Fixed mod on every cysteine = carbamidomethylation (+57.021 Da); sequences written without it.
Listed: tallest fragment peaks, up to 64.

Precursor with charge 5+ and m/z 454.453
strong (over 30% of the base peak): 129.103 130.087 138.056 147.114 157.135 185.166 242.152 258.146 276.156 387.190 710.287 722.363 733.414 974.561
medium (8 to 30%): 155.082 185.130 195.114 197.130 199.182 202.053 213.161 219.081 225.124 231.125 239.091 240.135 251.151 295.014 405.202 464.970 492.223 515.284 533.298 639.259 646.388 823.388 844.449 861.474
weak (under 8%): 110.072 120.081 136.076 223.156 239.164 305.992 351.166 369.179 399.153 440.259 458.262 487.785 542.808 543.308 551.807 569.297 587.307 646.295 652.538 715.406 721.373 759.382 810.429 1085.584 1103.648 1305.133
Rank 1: VLAM(ox)EDKHIIQLQSIKEEK
Probability: 0.99
Modifications: oxidation on M4 | Formula: C99H170N26O32S | Matched intensity: 65% | Cleavages seen: 10 of 18 | Taxon: Homo sapiens | Precursor neutral mass: 2267.229 Da | Residues the ladder does not order: V1-L2, A3-I10
Assignments: immonium H 110.072; y1-H2O 129.103; y1-NH3 130.087; y1 147.114; LA-CO internal 157.135; LA internal 185.130; a2 185.166; b2 213.161; AM(ox) internal 219.081; HI-CO internal 223.156; IQ internal 242.152; HI internal 251.151; y2-H2O 258.146; y2 276.156; y3-H2O 387.190; y3 405.202; SIKE internal 458.262; y8++ 487.785; y4-H2O 515.284; y4 533.298; y9-H2O++ 542.808; y9-NH3++ 543.308; y9++ 551.807; y5 646.388; y6-H2O 715.406; y6 733.414; y7-NH3 844.449; y7 861.474; y8 974.561; y9-NH3 1085.584

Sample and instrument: The specimen is from Homo sapiens. The peptides come from proteins digested with trypsin. Fragmentation was done with HCD.